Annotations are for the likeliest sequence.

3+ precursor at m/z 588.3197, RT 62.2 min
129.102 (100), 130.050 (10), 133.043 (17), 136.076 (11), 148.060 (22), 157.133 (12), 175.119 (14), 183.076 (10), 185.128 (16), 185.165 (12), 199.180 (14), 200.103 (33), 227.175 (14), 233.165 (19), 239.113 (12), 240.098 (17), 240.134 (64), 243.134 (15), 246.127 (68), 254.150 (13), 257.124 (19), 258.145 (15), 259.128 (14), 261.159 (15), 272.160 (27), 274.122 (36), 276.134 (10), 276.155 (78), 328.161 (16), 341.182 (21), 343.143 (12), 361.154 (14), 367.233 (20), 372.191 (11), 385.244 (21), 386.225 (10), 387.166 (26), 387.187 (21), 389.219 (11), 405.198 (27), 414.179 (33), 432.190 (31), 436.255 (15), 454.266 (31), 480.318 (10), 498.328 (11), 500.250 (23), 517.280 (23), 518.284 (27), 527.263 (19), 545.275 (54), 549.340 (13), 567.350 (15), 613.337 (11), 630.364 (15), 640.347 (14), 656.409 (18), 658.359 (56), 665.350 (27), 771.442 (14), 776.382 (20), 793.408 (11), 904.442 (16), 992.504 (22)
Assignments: 276.155 is y2 | 246.127 is a2 | 658.359 is b6 | 545.275 is b5 | 274.122 is b2 | 414.179 is b4-H2O | 200.103 is AQ internal | 432.190 is b4 | 272.160 is ISA internal | 665.350 is y5 | 518.284 is y4 | 405.198 is y3 | 517.280 is a5 | 992.504 is y8 | 148.060 is y1 | 385.244 is ISAL internal | 387.187 is y3-H2O | 776.382 is y6-NH3 | 233.165 is FL-CO internal | 527.263 is b5-H2O | 257.124 is QQ internal | 133.043 is a1 | 904.442 is y7-NH3 | 185.128 is AL internal | 328.161 is AQQ internal | 630.364 is a6 | 243.134 is LE internal | 258.145 is y2-H2O | 261.159 is FL internal | 771.442 is b7 | 640.347 is b6-H2O | 199.180 is LL-CO internal | 227.175 is LL internal | 259.128 is y2-NH3 | 361.154 is b3 | 254.150 is ISA-H2O internal | 343.143 is b3-H2O | 157.133 is AL-CO internal | 793.408 is y6 | 389.219 is QFL internal | 276.134 is QF internal | 130.050 is y1-H2O
Peptide call: C[Carbamidomethyl]ISALLLAQQFLEKE (almost certain, 99%)
Calculated mass: 1761.9335 Da
Explained intensity: 67%
Backbone bonds with an ion: 12 of 14
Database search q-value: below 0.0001
Protein: ADP compounds hydrolase NudE (nudE, B6ENW0)
Protein's organism: Aliivibrio salmonicida
Measured neutral mass: 1761.937 Da
Order taken from the database: C1-I2, A8-Q9

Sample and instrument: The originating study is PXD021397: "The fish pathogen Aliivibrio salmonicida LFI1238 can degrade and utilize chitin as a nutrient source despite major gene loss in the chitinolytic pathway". Biological source: Aliivibrio salmonicida LFI1238. Sample conditions: strain: LFI1238; medium: minimal medium with 1% beta-chitin as sole carbon source; time: mid-exponential phase. Protein cleavage by trypsin. Acquisition details: instrument Q Exactive, fragmentation HCD.